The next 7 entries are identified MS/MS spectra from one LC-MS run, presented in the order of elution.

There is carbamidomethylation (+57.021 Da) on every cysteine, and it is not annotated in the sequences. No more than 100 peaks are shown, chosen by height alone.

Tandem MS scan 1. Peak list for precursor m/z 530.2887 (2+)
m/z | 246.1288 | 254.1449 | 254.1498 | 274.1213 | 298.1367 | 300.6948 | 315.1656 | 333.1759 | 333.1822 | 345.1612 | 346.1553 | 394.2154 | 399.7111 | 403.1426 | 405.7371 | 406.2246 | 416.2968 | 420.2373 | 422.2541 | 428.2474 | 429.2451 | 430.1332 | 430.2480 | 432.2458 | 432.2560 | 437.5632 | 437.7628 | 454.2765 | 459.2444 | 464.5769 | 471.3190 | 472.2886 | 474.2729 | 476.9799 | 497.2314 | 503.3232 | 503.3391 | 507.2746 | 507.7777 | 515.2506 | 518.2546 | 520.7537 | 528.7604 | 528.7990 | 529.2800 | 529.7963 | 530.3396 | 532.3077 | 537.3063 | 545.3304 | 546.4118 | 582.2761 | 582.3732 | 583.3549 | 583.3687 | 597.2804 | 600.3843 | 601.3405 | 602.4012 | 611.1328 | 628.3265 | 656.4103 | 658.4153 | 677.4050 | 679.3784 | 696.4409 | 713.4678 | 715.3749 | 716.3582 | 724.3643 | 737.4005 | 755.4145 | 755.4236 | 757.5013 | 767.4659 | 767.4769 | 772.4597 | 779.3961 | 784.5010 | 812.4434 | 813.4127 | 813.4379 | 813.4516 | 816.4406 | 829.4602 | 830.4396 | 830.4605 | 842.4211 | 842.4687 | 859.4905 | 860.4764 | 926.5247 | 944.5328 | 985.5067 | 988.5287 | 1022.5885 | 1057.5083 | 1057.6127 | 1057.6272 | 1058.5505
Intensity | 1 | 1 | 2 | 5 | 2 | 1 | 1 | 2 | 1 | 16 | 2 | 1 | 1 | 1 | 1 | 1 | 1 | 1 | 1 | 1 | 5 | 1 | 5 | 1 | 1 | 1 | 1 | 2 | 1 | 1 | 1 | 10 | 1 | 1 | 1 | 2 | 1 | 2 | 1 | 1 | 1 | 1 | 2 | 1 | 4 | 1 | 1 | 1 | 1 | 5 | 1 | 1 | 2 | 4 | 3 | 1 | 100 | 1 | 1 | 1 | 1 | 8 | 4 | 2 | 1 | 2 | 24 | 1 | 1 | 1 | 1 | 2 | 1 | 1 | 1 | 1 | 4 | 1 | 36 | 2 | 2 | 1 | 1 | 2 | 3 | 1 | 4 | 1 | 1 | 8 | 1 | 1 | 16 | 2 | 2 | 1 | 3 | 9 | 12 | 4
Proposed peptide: AESNLLVDAK (highly likely)
PTMs: none; Bond coverage: 8 of 9; Neutral mass: 1058.563 Da
Assigned peaks: 315.1656 = y3-H2O, 333.1759 = y3, 432.2458 = y4, 497.2314 = b5-H2O, 515.2506 = b5, 545.3304 = y5, 628.3265 = b6, 658.4153 = y6, 755.4236 = y7-NH3, 772.4597 = y7, 842.4211 = b8, 842.4687 = y8-NH3, 859.4905 = y8, 988.5287 = y9

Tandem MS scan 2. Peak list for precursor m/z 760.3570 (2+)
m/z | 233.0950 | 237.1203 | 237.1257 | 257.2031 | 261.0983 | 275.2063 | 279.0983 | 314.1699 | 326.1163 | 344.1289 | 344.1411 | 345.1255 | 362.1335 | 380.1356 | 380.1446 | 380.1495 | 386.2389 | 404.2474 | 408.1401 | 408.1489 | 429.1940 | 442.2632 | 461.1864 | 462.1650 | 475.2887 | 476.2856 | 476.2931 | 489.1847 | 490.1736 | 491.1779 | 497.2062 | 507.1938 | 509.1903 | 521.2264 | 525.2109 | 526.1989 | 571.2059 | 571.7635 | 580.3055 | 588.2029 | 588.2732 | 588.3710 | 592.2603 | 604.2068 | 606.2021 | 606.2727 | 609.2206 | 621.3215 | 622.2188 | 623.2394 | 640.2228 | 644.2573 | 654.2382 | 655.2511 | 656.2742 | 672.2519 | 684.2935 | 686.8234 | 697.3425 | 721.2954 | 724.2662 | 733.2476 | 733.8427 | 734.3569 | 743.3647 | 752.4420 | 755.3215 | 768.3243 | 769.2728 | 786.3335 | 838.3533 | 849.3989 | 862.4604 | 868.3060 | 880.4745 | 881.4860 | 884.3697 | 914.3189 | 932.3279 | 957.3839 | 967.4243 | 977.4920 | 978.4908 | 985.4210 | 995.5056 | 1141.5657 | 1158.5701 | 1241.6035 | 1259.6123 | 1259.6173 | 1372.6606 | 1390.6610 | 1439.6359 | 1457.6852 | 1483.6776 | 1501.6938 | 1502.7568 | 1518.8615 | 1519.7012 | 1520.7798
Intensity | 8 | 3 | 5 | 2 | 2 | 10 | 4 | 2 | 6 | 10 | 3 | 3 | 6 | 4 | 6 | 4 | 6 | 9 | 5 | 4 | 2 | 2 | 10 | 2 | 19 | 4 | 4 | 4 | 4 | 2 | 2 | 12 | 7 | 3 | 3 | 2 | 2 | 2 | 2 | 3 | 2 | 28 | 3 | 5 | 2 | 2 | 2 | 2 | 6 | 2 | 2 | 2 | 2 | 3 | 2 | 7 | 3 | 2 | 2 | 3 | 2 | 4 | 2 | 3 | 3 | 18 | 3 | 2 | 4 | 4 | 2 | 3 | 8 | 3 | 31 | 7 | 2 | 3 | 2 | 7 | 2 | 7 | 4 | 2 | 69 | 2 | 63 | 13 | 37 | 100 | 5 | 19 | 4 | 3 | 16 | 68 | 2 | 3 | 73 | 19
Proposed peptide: EMTYDEYLAEKK (almost certain)
PTMs: none; Bond coverage: 10 of 11; Neutral mass: 1518.699 Da
Assigned peaks: 233.0950 = a2, 275.2063 = y2, 279.0983 = int. YD, 314.1699 = int. LAE, 344.1289 = b3-H2O, 362.1335 = b3, 380.1446 = int. TYD, 386.2389 = y3-H2O, 404.2474 = y3, 408.1401 = int. YDE, 442.2632 = int. LAEK, 475.2887 = y4, 476.2931 = y4 M+1, 497.2062 = a4, 507.1938 = b4-H2O, 509.1903 = int. TYDE, 521.2264 = int. DEYL, 525.2109 = b4, 571.2059 = int. YDEY, 588.3710 = y5, 622.2188 = b5-H2O, 640.2228 = b5, 686.8234 = y11-H2O 2+, 769.2728 = b6, 862.4604 = y7-H2O, 880.4745 = y7, 914.3189 = b7-H2O, 932.3279 = b7, 977.4920 = y8-H2O, 978.4908 = y8-H2O M+1, 995.5056 = y8, 1158.5701 = y9, 1241.6035 = y10-H2O, 1259.6173 = y10, 1372.6606 = y11-H2O, 1390.6610 = y11, 1519.7012 = parent

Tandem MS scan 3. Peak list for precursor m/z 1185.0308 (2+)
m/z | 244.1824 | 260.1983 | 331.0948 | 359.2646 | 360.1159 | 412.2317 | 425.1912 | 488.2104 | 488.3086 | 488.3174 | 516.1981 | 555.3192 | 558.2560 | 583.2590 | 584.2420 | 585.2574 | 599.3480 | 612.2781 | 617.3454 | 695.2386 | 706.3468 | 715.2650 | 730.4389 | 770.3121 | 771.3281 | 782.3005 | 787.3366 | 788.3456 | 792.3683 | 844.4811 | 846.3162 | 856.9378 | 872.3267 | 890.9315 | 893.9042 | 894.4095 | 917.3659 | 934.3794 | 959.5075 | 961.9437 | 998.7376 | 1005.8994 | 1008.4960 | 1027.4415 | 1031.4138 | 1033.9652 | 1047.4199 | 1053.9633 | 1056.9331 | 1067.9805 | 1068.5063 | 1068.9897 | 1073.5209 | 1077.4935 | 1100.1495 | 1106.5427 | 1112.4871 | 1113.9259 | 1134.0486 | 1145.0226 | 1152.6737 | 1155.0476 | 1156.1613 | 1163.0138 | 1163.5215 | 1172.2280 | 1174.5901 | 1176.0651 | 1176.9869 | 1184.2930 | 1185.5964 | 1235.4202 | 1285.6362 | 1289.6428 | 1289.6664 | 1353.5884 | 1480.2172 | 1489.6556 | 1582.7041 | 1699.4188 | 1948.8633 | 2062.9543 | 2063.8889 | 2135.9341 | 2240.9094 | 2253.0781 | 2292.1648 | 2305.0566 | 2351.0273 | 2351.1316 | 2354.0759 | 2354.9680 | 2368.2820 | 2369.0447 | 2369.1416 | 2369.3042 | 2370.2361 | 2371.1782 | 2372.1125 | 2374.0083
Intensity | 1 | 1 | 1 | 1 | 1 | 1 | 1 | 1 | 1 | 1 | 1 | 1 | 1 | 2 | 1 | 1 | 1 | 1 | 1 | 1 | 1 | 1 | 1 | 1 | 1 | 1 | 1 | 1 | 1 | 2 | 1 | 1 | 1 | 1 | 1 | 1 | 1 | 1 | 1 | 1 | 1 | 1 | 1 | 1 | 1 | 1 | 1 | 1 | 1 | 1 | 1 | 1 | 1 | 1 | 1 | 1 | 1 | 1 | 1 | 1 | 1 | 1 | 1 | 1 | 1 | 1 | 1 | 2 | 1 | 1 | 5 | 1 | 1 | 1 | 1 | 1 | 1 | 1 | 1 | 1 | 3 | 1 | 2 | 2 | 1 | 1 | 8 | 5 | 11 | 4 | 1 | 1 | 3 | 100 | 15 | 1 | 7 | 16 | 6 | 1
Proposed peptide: AYANYGFM(ox)M(ox)GGTNDNLEEVLK (highly likely)
PTMs: oxidation on M8 and oxidation on M9; Bond coverage: 13 of 20; Neutral mass: 2368.047 Da
Assigned peaks: 260.1983 = y2, 359.2646 = y3, 488.3086 = y4, 583.2590 = b5, 599.3480 = y5-H2O, 617.3454 = y5, 730.4389 = y6, 770.3121 = b7-NH3, 787.3366 = b7, 788.3456 = b7 M+1, 844.4811 = y7, 893.9042 = y16 2+, 894.4095 = y16 2+ M+1, 917.3659 = b8-NH3, 934.3794 = b8, 959.5075 = y8, 1067.9805 = y19 2+, 1174.5901 = y10, 1582.7041 = y14, 2063.8889 = y18, 2369.0447 = parent

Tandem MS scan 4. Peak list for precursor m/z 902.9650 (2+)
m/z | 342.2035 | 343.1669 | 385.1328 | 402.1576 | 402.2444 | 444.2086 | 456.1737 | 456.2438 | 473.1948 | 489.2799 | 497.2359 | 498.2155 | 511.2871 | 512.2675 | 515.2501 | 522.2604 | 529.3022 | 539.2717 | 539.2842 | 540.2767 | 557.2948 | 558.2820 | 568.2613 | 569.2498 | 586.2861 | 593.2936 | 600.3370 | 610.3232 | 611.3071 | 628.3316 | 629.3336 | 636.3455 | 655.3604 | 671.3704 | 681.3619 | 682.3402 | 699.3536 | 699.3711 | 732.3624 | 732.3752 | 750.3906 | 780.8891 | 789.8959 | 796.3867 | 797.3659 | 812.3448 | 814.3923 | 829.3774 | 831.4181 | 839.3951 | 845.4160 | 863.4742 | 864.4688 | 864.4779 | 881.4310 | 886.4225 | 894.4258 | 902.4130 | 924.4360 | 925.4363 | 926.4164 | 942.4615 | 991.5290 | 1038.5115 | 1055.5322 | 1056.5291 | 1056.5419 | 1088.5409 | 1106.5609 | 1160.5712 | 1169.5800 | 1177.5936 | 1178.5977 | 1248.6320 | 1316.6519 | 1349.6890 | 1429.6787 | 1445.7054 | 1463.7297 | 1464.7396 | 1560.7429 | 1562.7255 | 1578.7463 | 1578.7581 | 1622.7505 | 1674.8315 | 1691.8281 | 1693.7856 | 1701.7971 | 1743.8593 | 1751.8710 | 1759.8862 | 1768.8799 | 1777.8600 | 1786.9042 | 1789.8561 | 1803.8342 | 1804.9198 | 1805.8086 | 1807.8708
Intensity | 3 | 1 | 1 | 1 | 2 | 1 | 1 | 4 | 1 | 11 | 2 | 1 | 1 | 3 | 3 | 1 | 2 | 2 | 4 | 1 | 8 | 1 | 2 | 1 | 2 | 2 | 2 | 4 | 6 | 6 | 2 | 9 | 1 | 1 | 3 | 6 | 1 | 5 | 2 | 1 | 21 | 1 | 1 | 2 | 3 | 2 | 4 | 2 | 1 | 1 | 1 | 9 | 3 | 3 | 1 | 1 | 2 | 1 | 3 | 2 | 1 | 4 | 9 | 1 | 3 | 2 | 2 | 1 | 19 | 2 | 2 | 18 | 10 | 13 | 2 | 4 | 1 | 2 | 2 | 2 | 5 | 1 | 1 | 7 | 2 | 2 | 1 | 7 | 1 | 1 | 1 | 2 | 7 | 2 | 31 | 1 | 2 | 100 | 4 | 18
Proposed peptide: LLDNTAADQLNFSNLR (almost certain)
PTMs: none; Bond coverage: 13 of 15; Neutral mass: 1803.915 Da
Assigned peaks: 342.2035 = b3, 402.2444 = y3, 444.2086 = int. LDNT, 456.2438 = b4, 489.2799 = y4, 529.3022 = a5, 539.2842 = b5-H2O, 557.2948 = b5, 600.3370 = a6, 610.3232 = b6-H2O, 611.3071 = b6-NH3, 628.3316 = b6, 629.3336 = b6 M+1, 636.3455 = y5, 671.3704 = a7, 681.3619 = b7-H2O, 682.3402 = b7-NH3, 699.3711 = b7, 732.3624 = y13 2+, 732.3752 = y6-H2O, 750.3906 = y6, 780.8891 = y14-H2O 2+, 796.3867 = b8-H2O, 797.3659 = b8-NH3, 814.3923 = b8, 863.4742 = y7, 864.4779 = y7 M+1, 924.4360 = b9-H2O, 925.4363 = b9-H2O M+1, 942.4615 = b9, 991.5290 = y8, 1038.5115 = b10-NH3, 1055.5322 = b10, 1056.5291 = b10 M+1, 1056.5419 = b10 M+1, 1088.5409 = y9-H2O, 1106.5609 = y9, 1160.5712 = y10-NH3, 1169.5800 = b11, 1177.5936 = y10, 1178.5977 = y10 M+1, 1248.6320 = y11, 1316.6519 = b12, 1349.6890 = y12, 1445.7054 = y13-H2O, 1463.7297 = y13, 1464.7396 = y13 M+1, 1560.7429 = y14-H2O, 1578.7463 = y14, 1674.8315 = y15-NH3, 1691.8281 = y15, 1804.9198 = parent

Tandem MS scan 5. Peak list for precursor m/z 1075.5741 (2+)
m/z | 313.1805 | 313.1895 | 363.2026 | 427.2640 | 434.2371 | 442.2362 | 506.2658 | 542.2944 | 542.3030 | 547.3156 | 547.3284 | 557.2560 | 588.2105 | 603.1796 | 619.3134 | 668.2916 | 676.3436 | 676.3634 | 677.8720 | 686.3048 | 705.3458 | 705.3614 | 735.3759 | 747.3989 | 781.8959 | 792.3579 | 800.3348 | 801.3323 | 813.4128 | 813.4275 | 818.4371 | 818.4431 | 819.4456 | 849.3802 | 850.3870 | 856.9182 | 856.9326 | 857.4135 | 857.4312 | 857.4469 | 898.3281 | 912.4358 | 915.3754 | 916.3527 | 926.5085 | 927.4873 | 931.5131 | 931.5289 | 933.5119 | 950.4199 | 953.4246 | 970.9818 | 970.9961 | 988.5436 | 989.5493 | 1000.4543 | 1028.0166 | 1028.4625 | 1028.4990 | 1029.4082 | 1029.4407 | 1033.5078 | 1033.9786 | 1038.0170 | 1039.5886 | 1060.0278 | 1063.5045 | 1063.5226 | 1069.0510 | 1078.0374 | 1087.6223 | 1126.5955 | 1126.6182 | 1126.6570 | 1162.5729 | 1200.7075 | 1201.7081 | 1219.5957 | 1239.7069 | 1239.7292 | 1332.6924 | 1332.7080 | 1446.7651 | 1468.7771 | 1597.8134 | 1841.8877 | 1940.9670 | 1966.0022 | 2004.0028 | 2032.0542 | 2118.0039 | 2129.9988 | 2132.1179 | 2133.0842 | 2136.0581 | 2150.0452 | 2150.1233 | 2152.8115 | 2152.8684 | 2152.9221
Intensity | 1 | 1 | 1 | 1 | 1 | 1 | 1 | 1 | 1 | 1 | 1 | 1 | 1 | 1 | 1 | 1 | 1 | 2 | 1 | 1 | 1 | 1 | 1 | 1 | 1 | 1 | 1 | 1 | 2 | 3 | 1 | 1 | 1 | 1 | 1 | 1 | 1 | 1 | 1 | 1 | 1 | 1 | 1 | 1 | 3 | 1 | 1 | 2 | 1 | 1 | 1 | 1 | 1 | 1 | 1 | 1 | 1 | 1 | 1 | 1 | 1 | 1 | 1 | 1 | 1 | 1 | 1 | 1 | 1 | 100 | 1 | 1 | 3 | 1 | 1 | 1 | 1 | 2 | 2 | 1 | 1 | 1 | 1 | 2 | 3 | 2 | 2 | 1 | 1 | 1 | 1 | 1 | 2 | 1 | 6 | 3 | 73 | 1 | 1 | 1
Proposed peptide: ALKNDYLIGVITGGNDEMVK (highly likely)
PTMs: none; Bond coverage: 13 of 19; Neutral mass: 2149.134 Da
Assigned peaks: 427.2640 = b4, 506.2658 = y4, 542.2944 = b5, 705.3614 = b6, 792.3579 = y7, 818.4371 = b7, 819.4456 = b7 M+1, 849.3802 = y8, 850.3870 = y8 M+1, 931.5289 = b8, 950.4199 = y9, 988.5436 = b9, 989.5493 = b9 M+1, 1063.5045 = y10, 1162.5729 = y11, 1219.5957 = y12, 1966.0022 = y18, 2004.0028 = b19

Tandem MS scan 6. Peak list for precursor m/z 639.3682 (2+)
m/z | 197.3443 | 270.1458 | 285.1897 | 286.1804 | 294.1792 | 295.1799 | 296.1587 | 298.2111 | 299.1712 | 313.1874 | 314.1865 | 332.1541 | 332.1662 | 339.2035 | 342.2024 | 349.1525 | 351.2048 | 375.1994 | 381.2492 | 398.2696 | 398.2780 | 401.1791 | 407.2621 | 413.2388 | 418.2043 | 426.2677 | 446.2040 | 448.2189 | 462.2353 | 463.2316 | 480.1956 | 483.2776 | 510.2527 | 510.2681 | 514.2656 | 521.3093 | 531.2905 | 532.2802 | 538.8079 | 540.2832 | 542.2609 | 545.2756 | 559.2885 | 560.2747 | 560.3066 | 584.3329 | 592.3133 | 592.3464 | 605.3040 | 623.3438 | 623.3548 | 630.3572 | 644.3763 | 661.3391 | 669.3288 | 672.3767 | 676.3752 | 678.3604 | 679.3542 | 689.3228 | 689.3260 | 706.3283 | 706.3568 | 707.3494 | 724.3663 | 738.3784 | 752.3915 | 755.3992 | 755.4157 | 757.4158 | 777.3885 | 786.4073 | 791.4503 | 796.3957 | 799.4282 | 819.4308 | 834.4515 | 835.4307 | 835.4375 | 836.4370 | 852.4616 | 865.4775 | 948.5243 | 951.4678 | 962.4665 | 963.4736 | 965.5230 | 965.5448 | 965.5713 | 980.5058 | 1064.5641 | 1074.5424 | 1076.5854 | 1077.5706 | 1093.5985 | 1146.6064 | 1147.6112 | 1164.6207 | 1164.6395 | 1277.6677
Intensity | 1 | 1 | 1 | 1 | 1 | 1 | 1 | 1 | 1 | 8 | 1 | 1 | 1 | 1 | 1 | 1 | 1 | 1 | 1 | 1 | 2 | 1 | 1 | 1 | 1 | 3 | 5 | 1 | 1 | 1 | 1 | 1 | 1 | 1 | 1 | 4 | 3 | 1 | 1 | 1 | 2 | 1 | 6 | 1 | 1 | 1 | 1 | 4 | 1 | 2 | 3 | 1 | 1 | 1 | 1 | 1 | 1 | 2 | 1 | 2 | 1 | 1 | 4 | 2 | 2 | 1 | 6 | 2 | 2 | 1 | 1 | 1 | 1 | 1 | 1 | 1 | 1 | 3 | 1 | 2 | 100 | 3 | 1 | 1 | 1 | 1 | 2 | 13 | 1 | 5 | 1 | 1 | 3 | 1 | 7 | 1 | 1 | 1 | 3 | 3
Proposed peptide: IAQIPYANLFK (almost certain)
PTMs: none; Bond coverage: 9 of 10; Neutral mass: 1276.722 Da
Assigned peaks: 285.1897 = a3, 294.1792 = y2, 296.1587 = b3-NH3, 299.1712 = int. ANL, 313.1874 = b3, 339.2035 = int. QIP, 349.1525 = int. YAN, 375.1994 = int. NLF, 398.2780 = a4, 407.2621 = y3, 426.2677 = b4, 446.2040 = int. PYAN, 462.2353 = int. YANL, 483.2776 = y8 2+, 521.3093 = y4, 559.2885 = int. PYANL, 592.3464 = y5, 630.3572 = parent-H2O 2+, 706.3568 = int. PYANLF, 738.3784 = y6-NH3, 755.4157 = y6, 757.4158 = b7, 835.4307 = y7-NH3, 836.4370 = y7-NH3 M+1, 852.4616 = y7, 948.5243 = y8-NH3, 965.5448 = y8, 1076.5854 = y9-NH3, 1093.5985 = y9, 1164.6395 = y10
Likely also present: LALDLEIATYR, charge 2, m/z 639.36; its peaks: 298.2111 = b3, 413.2388 = b4, 510.2681 = y4, 623.3548 = y5, 752.3915 = y6, 865.4775 = y7, 980.5058 = y8, 1164.6207 = y10

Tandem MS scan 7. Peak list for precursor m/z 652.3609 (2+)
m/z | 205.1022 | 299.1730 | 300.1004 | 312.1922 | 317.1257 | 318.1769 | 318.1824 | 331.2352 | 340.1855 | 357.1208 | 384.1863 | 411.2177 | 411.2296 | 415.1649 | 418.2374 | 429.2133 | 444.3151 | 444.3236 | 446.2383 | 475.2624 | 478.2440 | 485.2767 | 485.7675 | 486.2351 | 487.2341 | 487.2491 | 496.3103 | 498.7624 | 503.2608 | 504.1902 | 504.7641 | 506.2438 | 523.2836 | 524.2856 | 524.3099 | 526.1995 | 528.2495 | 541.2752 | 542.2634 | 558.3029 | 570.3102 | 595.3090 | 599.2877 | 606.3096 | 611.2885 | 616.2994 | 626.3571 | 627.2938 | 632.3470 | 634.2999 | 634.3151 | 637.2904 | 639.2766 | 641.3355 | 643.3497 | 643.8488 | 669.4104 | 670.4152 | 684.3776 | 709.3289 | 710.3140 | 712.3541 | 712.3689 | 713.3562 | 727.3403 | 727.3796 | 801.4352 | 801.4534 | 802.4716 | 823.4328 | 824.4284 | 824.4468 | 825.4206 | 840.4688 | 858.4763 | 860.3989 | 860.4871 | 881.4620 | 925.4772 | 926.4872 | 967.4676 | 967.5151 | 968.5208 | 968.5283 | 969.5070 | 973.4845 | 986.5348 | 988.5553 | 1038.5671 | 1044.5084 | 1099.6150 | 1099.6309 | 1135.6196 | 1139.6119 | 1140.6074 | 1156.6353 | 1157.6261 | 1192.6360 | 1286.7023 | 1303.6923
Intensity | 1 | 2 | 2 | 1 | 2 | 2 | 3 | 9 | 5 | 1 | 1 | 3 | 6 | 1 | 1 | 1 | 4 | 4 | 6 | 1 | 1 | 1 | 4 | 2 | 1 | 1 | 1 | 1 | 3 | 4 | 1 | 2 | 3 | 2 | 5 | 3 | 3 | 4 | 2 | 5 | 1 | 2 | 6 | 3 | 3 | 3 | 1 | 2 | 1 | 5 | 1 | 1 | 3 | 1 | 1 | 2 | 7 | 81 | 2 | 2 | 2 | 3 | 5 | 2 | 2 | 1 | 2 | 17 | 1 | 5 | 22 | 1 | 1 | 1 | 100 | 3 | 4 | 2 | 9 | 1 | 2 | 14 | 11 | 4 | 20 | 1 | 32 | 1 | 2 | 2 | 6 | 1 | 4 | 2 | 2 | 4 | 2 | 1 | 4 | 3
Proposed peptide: FGLQGMPEIALK (almost certain)
PTMs: none; Bond coverage: 9 of 11; Neutral mass: 1302.707 Da
Assigned peaks: 299.1730 = int. GLQ, 317.1257 = int. QGM, 318.1824 = b3, 331.2352 = y3, 340.1855 = int. PEI, 415.1649 = int. GMPE, 429.2133 = b4-NH3, 444.3151 = y4, 446.2383 = b4, 475.2624 = a5, 486.2351 = b5-NH3, 487.2341 = b5-NH3 M+1, 503.2608 = b5, 524.3099 = int. PEIAL, 570.3102 = y11-NH3 2+, 606.3096 = a6, 616.2994 = b6-H2O, 634.2999 = b6, 643.3497 = parent-H2O 2+, 643.8488 = parent-NH3 2+, 670.4152 = y6, 801.4534 = y7, 840.4688 = y8-H2O, 858.4763 = y8, 860.3989 = b8, 969.5070 = y9-NH3, 973.4845 = b9, 986.5348 = y9, 1044.5084 = b10, 1099.6150 = y10, 1156.6353 = y11

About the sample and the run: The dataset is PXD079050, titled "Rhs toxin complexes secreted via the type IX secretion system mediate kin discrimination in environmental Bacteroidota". Species sampled: Chryseobacterium nematophagum. Experimental condition: material: culture supernatant (secreted proteins); time: overnight culture; extract: TCA precipitation. Cleavage enzyme: trypsin. MS used: timsTOF HT.